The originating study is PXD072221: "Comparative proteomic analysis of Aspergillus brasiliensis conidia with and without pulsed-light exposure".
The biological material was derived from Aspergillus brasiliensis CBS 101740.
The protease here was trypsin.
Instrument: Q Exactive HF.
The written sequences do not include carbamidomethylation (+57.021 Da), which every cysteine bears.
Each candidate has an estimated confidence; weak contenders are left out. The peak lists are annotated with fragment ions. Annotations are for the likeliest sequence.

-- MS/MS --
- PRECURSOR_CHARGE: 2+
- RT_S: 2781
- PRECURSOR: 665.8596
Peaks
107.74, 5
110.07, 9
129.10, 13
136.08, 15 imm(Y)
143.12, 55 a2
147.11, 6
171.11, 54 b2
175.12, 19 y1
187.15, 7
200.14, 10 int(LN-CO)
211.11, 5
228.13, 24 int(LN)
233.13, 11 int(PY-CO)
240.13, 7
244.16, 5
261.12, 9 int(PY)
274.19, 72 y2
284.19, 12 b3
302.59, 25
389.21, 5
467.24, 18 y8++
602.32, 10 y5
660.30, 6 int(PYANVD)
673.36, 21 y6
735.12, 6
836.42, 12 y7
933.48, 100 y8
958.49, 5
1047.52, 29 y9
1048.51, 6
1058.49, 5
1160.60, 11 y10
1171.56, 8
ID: AVLNPYANVDVR
Estimated confidence: 99%
PTMs: none; Chemical formula: C59H95N17O18; Explained intensity: 80%; Bond coverage: 8 of 11; Residues the ladder does not order: A1-V2, N8-D10